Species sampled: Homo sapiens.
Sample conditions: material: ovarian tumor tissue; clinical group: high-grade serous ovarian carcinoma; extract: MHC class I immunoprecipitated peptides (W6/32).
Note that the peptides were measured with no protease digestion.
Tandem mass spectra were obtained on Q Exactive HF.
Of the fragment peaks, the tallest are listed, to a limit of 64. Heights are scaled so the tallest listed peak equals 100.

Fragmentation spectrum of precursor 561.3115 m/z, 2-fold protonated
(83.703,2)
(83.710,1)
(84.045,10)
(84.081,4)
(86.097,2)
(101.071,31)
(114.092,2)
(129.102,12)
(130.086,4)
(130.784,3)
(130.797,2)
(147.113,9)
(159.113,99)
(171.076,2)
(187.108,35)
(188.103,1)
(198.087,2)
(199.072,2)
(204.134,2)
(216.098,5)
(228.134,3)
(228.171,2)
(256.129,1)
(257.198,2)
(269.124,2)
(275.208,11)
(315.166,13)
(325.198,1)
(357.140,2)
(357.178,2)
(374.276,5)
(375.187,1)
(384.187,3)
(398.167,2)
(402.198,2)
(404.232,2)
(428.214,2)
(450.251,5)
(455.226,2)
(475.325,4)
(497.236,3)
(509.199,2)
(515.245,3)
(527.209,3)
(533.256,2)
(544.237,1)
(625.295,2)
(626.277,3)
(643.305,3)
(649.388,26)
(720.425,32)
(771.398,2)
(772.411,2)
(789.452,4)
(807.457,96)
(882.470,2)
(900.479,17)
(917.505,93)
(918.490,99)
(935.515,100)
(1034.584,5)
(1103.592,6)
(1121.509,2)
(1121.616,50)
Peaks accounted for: y1 at 147.113 | y2 at 275.208 | y3 at 374.276 | y4 at 475.325 | y6 at 649.388 | y6++ at 325.198 | y7 at 720.425 | y8 at 807.457 | y8++ at 404.232 | y9 at 935.515 | y10 at 1034.584 | b2 at 187.108 | b3 at 315.166 | b4 at 402.198 | y1-H2O at 129.102 | y1-NH3 at 130.086 | y2-H2O at 257.198 | y8-H2O at 789.452 | y9-H2O at 917.505 | y9-NH3 at 918.490 | b4-H2O at 384.187 | b5-H2O at 455.226 | a2 at 159.113 | parent at 1121.616 | internal QS-CO at 188.103 | internal QS-H2O at 198.087 | internal QS at 216.098 | internal VQ at 228.134 | internal VK at 228.171 | internal SSTV at 375.187 | imm(Q-NH3) at 84.045 | imm(K-NH3) at 84.081 | imm(Q) at 101.071
Proposed peptide: SVQSASSTVKK
Confidence in the match: 99%
Lower-ranked matches: none close
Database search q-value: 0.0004 | Protein: MAP7 domain-containing protein 3 (MAP7D3, Q8IWC1) | Measured neutral mass: 1120.608 Da